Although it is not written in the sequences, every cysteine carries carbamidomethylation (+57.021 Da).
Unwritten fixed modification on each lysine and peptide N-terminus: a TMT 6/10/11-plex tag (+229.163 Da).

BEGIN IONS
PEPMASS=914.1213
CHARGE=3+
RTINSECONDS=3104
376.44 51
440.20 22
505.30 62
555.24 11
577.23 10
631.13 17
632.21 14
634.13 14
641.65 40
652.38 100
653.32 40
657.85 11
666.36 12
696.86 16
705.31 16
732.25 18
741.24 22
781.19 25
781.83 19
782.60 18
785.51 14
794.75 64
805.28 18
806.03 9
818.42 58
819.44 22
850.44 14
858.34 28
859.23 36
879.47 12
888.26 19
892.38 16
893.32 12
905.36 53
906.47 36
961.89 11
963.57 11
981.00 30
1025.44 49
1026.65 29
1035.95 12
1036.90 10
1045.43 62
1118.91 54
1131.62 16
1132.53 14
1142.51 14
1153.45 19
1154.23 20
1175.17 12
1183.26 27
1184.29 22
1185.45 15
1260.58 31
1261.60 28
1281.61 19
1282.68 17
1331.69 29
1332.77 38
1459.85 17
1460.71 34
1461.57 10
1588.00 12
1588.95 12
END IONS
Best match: PLSSGFSPEEAQQQDEEFEK
Certainty: very high, 98%
Could also be: n/a
Modifications: only the fixed ones; Chemical formula: C114[13C]8H184N26[15N]2O43; Theoretical neutral mass: 2739.3281 Da; Mass error: +5.1 ppm; Share of listed intensity explained: 60%; Backbone bonds with an ion: 12 of 19; Protein: 182 kDa tankyrase-1-binding protein (TNKS1BP1, Q9C0C2); Organism: Homo sapiens; Measured neutral mass: 2739.342 Da; Order taken from the database: P1-L2, S3-F6, P8-E9, D15-E17
What each peak is: b2 at 440.20, y2 at 505.30, y7++ at 577.23, y3 at 652.38, y3 13C at 653.32, b11++ at 666.36, y9++ at 705.31, y10++ at 741.24, b13-H2O++ at 785.51, b13++ at 794.75, y11++ at 805.28, b6 at 818.42, b6 13C at 819.44, b14++ at 858.34, y5-H2O at 892.38, b7 at 905.36, b7 13C at 906.47, y14++ at 961.89, y6 at 1025.44, y15++ or b17-H2O++ at 1035.95, b17++ at 1045.43, b18++ at 1118.91, b9 at 1131.62, b9 13C at 1132.53, y7 at 1153.45, b19++ at 1183.26, b10 at 1260.58, b10 13C at 1261.60, y8 at 1281.61, y8 13C at 1282.68, b11 at 1331.69

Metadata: The sample was taken from Homo sapiens. Experimental condition: material: cells (streptavidin-enriched proximity-labeled proteins); genotype: doxycycline-inducible AT1R-APEX overexpression; extract: biotin-streptavidin enrichment; method: TMT multiplexed labeling, Orbitrap. The sample was digested using trypsin. The experiment used CID for fragmentation. The fragment scans are low resolution (about ±0.5 m/z).